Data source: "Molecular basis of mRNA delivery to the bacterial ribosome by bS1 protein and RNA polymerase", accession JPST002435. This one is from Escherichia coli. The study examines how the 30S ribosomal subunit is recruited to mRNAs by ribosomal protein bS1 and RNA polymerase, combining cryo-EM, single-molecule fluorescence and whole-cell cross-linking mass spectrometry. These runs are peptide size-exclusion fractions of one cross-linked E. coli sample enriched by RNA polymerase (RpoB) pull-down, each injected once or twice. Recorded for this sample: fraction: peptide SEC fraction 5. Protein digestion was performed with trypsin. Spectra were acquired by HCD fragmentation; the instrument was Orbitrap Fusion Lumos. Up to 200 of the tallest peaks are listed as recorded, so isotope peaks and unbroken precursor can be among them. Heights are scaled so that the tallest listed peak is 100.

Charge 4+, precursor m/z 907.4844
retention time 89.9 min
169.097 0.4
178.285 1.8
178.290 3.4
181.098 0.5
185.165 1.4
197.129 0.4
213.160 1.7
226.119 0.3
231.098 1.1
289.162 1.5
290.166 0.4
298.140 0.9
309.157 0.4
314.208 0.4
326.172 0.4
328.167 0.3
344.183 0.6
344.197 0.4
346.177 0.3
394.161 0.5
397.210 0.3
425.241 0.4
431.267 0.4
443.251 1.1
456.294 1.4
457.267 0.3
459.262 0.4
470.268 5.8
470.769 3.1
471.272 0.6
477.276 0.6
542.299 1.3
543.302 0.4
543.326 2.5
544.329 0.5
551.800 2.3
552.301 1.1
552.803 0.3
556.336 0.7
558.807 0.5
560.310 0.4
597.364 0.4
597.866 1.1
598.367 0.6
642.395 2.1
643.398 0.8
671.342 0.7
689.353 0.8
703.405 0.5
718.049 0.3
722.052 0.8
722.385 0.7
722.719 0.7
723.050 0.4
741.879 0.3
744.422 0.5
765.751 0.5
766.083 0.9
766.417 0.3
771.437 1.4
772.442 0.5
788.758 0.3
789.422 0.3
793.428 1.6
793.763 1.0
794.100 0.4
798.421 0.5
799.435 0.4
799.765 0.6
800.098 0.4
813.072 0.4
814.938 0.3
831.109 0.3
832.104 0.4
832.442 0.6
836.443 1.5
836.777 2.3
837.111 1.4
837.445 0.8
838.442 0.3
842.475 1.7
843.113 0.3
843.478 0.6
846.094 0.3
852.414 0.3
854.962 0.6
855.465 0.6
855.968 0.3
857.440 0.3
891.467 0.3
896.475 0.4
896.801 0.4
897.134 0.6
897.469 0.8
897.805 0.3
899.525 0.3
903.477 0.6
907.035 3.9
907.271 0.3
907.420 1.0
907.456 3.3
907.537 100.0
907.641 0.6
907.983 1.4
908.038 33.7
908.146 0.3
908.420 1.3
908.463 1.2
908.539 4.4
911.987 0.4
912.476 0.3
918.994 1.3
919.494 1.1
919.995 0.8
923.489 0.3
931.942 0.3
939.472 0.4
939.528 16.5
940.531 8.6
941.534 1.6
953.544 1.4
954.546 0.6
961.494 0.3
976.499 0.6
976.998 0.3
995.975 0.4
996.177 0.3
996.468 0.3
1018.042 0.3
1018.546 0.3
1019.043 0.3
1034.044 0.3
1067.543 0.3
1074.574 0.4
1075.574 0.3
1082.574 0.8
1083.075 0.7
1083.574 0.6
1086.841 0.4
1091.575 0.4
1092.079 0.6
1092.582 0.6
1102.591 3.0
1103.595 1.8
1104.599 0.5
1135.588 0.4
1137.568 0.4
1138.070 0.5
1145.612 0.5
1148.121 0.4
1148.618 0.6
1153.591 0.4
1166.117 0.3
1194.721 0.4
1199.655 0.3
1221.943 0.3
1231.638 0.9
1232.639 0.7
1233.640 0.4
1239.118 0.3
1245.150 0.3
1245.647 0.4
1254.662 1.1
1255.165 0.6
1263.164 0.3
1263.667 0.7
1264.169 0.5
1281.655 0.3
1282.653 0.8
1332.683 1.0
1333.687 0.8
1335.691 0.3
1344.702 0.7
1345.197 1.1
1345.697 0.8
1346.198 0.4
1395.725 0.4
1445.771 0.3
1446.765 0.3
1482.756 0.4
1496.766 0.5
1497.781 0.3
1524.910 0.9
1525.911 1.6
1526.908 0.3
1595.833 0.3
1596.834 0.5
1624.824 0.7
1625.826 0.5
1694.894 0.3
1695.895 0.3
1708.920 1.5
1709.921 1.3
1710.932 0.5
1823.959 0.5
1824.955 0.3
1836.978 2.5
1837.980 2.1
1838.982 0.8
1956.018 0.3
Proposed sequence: no confident match
Observed mass: 3625.908 Da